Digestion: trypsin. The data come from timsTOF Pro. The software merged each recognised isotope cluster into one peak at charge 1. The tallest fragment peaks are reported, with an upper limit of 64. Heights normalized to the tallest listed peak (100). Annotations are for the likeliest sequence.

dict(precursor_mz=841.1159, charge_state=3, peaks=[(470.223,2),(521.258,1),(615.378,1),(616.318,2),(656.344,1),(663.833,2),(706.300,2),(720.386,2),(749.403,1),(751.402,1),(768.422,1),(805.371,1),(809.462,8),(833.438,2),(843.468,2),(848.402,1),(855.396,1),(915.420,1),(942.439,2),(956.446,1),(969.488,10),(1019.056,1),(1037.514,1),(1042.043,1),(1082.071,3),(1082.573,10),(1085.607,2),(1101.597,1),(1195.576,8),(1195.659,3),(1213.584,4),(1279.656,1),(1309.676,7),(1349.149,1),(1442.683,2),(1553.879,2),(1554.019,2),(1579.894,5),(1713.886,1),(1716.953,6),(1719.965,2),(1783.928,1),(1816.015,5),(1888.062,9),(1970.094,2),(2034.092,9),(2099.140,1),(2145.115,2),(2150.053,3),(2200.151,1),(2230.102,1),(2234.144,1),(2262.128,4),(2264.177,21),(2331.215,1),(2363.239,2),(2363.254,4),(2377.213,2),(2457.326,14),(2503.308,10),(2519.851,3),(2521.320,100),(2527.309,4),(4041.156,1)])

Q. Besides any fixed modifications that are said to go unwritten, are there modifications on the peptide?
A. Yes, it has oxidation on M6 and carbamidomethylation on C16.

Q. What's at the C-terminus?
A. Lysine, K.

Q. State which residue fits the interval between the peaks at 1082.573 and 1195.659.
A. Measured gap 113.086 versus residue mass 113.084: a match to leucine or isoleucine (L/I).

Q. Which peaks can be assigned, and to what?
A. b(5)-H2O+ (470.223), b(10)++ (521.258), y(5)+ (615.378), b(13)++ (663.833), b(7)+ (706.300), b(14)++ (720.386), b(8)+ (805.371), y(7)+ (809.462), b(9)+ (942.439), y(8)+ (969.488), y(19)++ (1082.071), y(9)+ (1082.573), b(12)-H2O+ (1195.576), y(10)+ (1195.659), b(12)+ (1213.584), y(14)+ (1579.894), y(15)+ (1716.953), y(16)+ (1816.015), y(18)-CH4SO+ (1970.094), y(18)+ (2034.092), y(19)-CH4SO+ (2099.140), y(19)-H2O+ (2145.115), a(21)+ (2234.144), b(21)+ (2262.128), y(20)+ (2264.177), y(21)+ (2363.254), parent+ (2521.320)

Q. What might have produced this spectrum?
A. GTVTEM(+15.99)AVHVATILLC(+57.02)GHNQILK
Confidence in the match: confident

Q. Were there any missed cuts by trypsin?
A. None present.